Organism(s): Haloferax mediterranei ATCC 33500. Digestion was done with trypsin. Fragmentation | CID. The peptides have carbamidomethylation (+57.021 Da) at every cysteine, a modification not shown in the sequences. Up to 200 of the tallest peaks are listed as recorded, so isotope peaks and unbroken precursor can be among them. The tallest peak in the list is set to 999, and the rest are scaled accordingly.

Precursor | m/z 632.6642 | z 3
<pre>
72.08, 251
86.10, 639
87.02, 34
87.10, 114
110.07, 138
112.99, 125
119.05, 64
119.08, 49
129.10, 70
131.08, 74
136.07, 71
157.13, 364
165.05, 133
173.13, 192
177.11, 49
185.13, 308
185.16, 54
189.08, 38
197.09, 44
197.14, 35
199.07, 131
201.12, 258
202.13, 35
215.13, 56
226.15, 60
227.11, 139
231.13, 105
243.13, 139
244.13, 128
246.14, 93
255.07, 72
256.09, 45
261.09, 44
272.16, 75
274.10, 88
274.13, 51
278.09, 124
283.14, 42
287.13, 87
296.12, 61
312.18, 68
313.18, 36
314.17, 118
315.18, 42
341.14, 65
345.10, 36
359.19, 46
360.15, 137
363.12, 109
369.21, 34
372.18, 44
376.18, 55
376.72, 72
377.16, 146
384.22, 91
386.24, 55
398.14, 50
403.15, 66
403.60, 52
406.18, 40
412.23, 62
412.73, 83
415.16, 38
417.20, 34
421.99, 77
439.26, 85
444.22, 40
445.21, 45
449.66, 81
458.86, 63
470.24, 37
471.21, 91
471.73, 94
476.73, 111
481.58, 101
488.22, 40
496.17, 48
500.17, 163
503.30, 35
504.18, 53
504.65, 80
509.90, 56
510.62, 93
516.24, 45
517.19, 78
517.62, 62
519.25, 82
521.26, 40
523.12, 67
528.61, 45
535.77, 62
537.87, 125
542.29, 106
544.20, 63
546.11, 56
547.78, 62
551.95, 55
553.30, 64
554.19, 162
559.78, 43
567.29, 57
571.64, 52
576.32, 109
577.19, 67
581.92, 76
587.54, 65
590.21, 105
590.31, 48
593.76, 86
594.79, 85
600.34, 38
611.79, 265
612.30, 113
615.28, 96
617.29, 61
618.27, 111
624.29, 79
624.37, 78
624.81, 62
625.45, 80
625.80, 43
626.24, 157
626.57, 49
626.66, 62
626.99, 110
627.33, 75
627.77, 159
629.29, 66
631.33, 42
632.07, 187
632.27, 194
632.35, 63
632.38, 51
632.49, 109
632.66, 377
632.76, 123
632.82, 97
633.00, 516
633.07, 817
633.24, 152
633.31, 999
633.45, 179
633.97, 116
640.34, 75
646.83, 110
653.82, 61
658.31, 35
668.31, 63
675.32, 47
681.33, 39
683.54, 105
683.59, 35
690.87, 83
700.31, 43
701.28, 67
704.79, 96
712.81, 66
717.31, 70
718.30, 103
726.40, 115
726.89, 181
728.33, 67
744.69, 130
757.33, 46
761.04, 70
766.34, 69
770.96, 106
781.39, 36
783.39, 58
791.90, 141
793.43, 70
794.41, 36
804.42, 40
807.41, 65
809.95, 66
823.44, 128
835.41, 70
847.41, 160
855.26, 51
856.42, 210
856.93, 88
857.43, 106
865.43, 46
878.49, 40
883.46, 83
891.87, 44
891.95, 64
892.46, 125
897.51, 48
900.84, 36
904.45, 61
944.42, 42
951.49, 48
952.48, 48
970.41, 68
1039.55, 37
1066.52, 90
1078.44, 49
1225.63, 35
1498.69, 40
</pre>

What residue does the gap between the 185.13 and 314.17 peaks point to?
Between the peaks lies a gap of 129.04, matching glutamate (E), for which the residue mass is 129.04.

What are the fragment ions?
312.18 y2
376.72 y6(2+)
823.44 y7
412.23 y7(2+)
576.32 y10(2+)
640.34 y11(2+)
690.87 y12(2+)
726.40 y13(2+)
791.90 y14(2+)
856.42 y15(2+)
891.95 y16(2+)
185.13 b2
314.17 b3
445.21 b4
516.24 b5
617.29 b6
783.39 y14-NH3(2+)
847.41 y15-H2O(2+)
728.33 b7-NH3
157.13 a2
626.66 precursor-H2O(3+)
626.99 precursor-NH3(3+)
632.66 precursor(3+)
287.13 int. TNA
86.10 imm L/I
110.07 imm H
87.10 imm L/I iso1
315.18 b3 iso1
627.33 precursor-NH3(3+) iso1
892.46 y16(2+) iso1

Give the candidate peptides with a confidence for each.
LAEMATQITNAQLQAHR
P(correct): 99%

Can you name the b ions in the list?
b2, b3, b4, b5 and b6.

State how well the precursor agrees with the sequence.
Error +1.3 ppm vs. calculated m/z 632.6634.

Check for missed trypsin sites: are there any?
Zero.